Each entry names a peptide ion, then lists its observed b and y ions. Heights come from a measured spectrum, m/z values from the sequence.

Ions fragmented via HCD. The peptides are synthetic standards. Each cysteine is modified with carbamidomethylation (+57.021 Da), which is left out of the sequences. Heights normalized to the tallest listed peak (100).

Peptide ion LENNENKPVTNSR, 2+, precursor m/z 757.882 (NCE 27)
- 175.119 [3.2%] "y1"
- 243.134 [6.2%] "b2"
- 262.151 [4.7%] "y2"
- 357.177 [4.5%] "b3"
- 376.194 [6.5%] "y3"
- 471.220 [2.6%] "b4"
- 477.242 [15.3%] "y4"
- 579.797 [6.8%] "y10²⁺"
- 600.262 [16.1%] "b5"
- 636.818 [62.2%] "y11²⁺"
- 673.363 [100.0%] "y6"
- 701.339 [17.1%] "y12²⁺"
- 714.305 [7.7%] "b6"
- 801.458 [12.7%] "y7"
- 842.400 [15.5%] "b7"
- 915.501 [23.3%] "y8"
- 1038.521 [5.1%] "b9"
- 1044.543 [7.9%] "y9"
- 1158.586 [2.7%] "y10"
- 1272.629 [5.9%] "y11"

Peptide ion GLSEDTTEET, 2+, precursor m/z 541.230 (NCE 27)
- 120.066 [100.0%] "y1"
- 171.113 [31.6%] "b2"
- 249.108 [14.8%] "y2"
- 258.145 [12.2%] "b3"
- 378.151 [4.6%] "y3"
- 479.198 [7.3%] "y4"
- 502.214 [8.5%] "b5"
- 603.262 [9.6%] "b6"
- 704.310 [5.4%] "b7"
- 833.352 [10.0%] "b8"
- 911.348 [6.5%] "y8"

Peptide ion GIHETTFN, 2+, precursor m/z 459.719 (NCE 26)
- 133.061 [100.0%] "y1"
- 171.113 [0.6%] "b2"
- 280.129 [14.2%] "y2"
- 308.172 [6.5%] "b3"
- 320.158 [1.6%] "b6²⁺"
- 437.214 [11.2%] "b4"
- 538.262 [9.4%] "b5"
- 639.310 [30.7%] "b6"
- 786.378 [23.7%] "b7"

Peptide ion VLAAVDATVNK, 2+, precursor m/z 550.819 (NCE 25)
- 147.113 [15.3%] "y1"
- 213.160 [67.9%] "b2"
- 261.156 [7.4%] "y2"
- 284.197 [22.4%] "b3"
- 355.234 [17.8%] "b4"
- 373.706 [2.0%] "y7²⁺"
- 444.743 [6.5%] "y9²⁺"
- 454.302 [6.1%] "b5"
- 461.272 [5.2%] "y4"
- 501.285 [8.0%] "y10²⁺"
- 532.309 [8.7%] "y5"
- 647.336 [35.2%] "y6"
- 746.404 [30.3%] "y7"
- 817.441 [30.3%] "y8"
- 888.479 [100.0%] "y9"
- 1001.563 [5.5%] "y10"

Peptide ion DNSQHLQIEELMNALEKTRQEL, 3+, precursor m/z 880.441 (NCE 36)
- 132.102 [49.1%] "y1"
- 230.077 [76.7%] "b2"
- 545.304 [43.1%] "y4"
- 582.227 [43.0%] "b5"
- 646.352 [66.7%] "y5"
- 695.311 [46.5%] "b6"
- 774.447 [81.4%] "y6"
- 823.369 [49.3%] "b7"
- 903.489 [100.0%] "y7"
- 936.453 [40.3%] "b8"
- 1016.573 [74.3%] "y8"
- 1065.496 [24.3%] "b9"
- 1087.611 [62.8%] "y9"
- 1194.539 [47.6%] "b10"
- 1201.654 [46.8%] "y10"